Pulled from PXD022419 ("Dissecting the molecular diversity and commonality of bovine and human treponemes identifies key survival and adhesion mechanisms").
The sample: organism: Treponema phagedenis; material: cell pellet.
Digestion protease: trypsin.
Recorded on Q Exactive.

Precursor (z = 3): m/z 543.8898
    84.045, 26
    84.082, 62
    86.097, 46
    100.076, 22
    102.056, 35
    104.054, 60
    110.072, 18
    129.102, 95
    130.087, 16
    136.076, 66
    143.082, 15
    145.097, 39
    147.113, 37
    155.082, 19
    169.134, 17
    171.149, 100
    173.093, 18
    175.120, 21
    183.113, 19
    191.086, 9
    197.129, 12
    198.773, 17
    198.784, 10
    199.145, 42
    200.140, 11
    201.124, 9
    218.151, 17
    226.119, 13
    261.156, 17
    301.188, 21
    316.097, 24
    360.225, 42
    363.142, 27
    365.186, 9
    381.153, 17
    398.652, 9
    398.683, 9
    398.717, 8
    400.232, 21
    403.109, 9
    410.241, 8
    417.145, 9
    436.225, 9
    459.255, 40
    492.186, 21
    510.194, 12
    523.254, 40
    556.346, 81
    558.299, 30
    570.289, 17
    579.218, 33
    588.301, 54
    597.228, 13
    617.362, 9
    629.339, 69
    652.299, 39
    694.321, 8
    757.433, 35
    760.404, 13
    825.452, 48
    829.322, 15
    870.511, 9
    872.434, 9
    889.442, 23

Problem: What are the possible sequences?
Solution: ENHESYSMESAM[Oxidation]AK
Estimated confidence: 99%

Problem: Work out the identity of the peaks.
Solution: 147.113 -> y1, 218.151 -> y2, 365.186 -> y3, 436.225 -> y4, 523.254 -> y5, 652.299 -> y6, 381.153 -> b3, 510.194 -> b4, 597.228 -> b5, 129.102 -> y1-H2O, 130.087 -> y1-NH3, 200.140 -> y2-H2O, 201.124 -> y2-NH3, 301.188 -> y3-CH4SO, 459.255 -> y5-CH4SO, 588.301 -> y6-CH4SO, 363.142 -> b3-H2O, 492.186 -> b4-H2O, 579.218 -> b5-H2O, 102.056 -> a1, 84.045 -> imm. E-H2O, 84.082 -> imm. K-NH3, 104.054 -> imm. M, 110.072 -> imm. H, 136.076 -> imm. Y
Apparently also in the isolation window: VVEGM[Oxidation]PVVNK, 2+, precursor 544.30. Ions: 199.145 -> b2, 261.156 -> y2, 360.225 -> y3, 556.346 -> y5, 760.404 -> y7, 889.442 -> y8